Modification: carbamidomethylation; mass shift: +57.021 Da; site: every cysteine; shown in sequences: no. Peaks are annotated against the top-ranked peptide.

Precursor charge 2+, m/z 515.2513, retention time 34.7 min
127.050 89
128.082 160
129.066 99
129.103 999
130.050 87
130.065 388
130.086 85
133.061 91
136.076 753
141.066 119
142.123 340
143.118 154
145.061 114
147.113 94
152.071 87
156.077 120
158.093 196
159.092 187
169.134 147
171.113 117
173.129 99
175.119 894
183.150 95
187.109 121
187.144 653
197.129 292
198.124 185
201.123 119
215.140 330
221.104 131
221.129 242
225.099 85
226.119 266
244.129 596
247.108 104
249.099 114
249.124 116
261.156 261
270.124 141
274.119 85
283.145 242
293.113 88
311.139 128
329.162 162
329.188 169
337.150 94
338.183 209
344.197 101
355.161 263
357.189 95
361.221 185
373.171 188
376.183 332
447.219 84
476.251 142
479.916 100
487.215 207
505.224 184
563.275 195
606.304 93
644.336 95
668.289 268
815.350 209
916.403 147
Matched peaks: 133.061 [y1+ +N], 261.156 [y2+ +K], 376.183 [y3+ +D], 505.224 [y4+ +E], 668.289 [y5+ +Y], 815.350 [y6+ +F], 916.403 [y7+ +T], 215.140 [b2+ +IT], 244.129 [y2-NH3+], 487.215 [y4-H2O+], 197.129 [b2-H2O+], 344.197 [b3-H2O+], 187.144 [a2+], 355.161 [int(EDK-H2O)], 373.171 [int(EDK)], 136.076 [immonium Y]
Putative peptide: ITFYEDKN
Est. probability: 99%
Modifications: none | Chemical formula: C47H68N10O16 | Theoretical neutral mass: 1028.4815 Da | Precursor error: +6.4 ppm | Explained intensity: 37% | Species: Homo sapiens | Neutral mass: 1028.488 Da | Peptide ends: one end was not made by the enzyme

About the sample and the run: Organism of origin: Homo sapiens. Sample details: material: lens fiber cells; extract: urea-insoluble fraction; lens region: outer nucleus. Cleavage enzyme: trypsin. Instrument = Q Exactive; fragmentation = HCD.